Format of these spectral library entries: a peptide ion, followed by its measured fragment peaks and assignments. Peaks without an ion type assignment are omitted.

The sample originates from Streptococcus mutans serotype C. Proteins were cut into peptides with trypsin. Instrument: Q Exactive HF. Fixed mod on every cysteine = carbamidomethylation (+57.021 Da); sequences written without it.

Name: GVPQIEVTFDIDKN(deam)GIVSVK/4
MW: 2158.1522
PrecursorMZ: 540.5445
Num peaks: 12
157.096 25 b2+
333.213 34 y3+
339.202 63 int. PQI
382.208 24 b4+
468.245 100 int. PQIE
495.290 18 b5+
537.313 20 y10++
602.385 25 y6+
668.357 35 y12++
717.409 80 y7+
718.880 34 y13++
960.529 34 y9+
Reliability: 0.98